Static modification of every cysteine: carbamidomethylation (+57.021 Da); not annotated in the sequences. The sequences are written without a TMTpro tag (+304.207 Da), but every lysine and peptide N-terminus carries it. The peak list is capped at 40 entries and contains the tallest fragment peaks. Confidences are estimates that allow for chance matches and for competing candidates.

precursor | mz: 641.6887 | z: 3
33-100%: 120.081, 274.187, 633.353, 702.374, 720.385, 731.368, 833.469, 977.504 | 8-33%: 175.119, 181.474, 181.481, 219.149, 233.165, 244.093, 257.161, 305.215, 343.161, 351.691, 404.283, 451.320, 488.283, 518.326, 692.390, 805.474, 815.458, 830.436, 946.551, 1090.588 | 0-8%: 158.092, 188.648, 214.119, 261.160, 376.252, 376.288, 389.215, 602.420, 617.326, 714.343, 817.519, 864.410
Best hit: VNDSILFVNEVDVR
Estimated confidence: high
Elemental formula: C79[13C]7H140N20[15N]2O27 | Error: +0.5 ppm | Intensity explained: 89% | Observed mass: 1922.044 Da | Residues the ladder does not order: none
Annotation: y_2 at 274.187 | b_4 at 720.385 | b_3 at 633.353 | b_5 at 833.469 | b_4-H2O at 702.374 | immonium F at 120.081 | y_6 at 731.368 | y_8 at 977.504 | b_1 at 404.283 | y_1 at 175.119 | y_7 at 830.436 | y_9 at 1090.588 | a_5 at 805.474 | b_6 at 946.551 | b_2 at 518.326 | intact tag at 305.215 | y_4 at 488.283 | int. NE at 244.093 | b_5-H2O at 815.458 | a_4 at 692.390 | int. VNE at 343.161 | int. LF-CO at 233.165 | y_2-NH3 at 257.161 | y_3 at 389.215 | y_5 at 617.326 | y_1-NH3 at 158.092 | int. LF at 261.160 | a_1 at 376.288 | y_6-NH3 at 714.343 | int. VN at 214.119

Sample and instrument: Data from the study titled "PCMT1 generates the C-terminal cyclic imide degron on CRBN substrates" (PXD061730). The study covers Homo sapiens and Mus musculus. Sample details: run type: fraction series; material: hippocampus; tmt channels: wild type and Crbn knockout mice (4 each); fraction: 4. Enzyme used for proteolysis: trypsin. How were the spectra acquired? On Orbitrap Eclipse, using HCD.